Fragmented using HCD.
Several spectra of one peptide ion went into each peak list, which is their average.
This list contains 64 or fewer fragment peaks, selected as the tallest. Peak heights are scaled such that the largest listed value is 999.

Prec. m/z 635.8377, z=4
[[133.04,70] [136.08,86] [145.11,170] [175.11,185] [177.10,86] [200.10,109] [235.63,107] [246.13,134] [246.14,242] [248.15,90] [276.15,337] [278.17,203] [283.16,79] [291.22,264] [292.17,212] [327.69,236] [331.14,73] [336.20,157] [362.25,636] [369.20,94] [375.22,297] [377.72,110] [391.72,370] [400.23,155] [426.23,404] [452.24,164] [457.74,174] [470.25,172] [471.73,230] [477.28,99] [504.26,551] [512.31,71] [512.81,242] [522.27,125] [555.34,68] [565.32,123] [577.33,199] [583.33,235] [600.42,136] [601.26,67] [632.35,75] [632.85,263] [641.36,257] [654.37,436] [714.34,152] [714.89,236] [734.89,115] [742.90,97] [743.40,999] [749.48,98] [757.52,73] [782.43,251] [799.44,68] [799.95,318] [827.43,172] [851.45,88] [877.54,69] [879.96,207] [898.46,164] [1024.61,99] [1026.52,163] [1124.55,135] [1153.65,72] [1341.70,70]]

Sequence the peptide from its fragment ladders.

Precursor m/z 635.8377 at 4+ works out to 2539.322 Da neutral mass.

y ladder, read from the C-terminal end, beginning with water plus a proton (19.018):
y1 291.22: +272.20 = K(+144.10)
y2 362.25: +71.03 = A
y3 477.28: +115.03 = D
y4 749.48: +272.20 = K(+144.10)
y5 877.54: +128.06 = Q
y6 1024.61: +147.07 = F
y7 1153.65: +129.04 = E
Delta mass, final y ion to intact peptide (MH+): 1386.68 = residues left unassigned

From the N-terminus, the b series, with one proton (1.007) as its origin:
b2 369.20: +368.19 = possibly H + S, after taking off the terminal +144.10
b3 470.25: +101.05 = T
b4 583.33: +113.08 = L/I
b5 654.37: +71.04 = A
b6 782.43: +128.06 = Q

Across the two ladders, b 782.43 to the complement of y 1153.65: 605.26 = residues left unassigned

These steps get as far as [gap 368.19]TLAQ[gap 605.26]EFQK(itraq4)DAK(itraq4), leaving the gaps open. I and L are not distinguished.

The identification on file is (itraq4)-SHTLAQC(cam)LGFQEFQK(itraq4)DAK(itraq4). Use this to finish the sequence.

368.19 = (itraq4)-SH (calculated 368.193)
605.26 = C(cam)LGFQ (calculated 605.263)
Whole peptide: calculated 2539.322 Da, measured 2539.322.

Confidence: 0.99
Ions assigned:
- 291.22: y1
- 362.25: y2
- 477.28: y3
- 749.48: y4
- 877.54: y5
- 1024.61: y6
- 512.81: y6++
- 1153.65: y7
- 577.33: y7++
- 641.36: y8++
- 714.89: y9++
- 743.40: y10++
- 799.95: y11++
- 879.96: y12++
- 369.20: b2
- 470.25: b3
- 235.63: b3++
- 583.33: b4
- 292.17: b4++
- 654.37: b5
- 327.69: b5++
- 782.43: b6
- 391.72: b6++
- 471.73: b7++
- 632.35: y8-H2O++
- 632.85: y8-NH3++
- 734.89: y10-NH3++
- 452.24: b3-H2O
- 565.32: b4-H2O
- 283.16: b4-H2O++
- 555.34: a4
- 200.10: int AQ
- 331.14: int C(cam)LG
- 133.04: imm(C(cam))
- 145.11: cleaved tag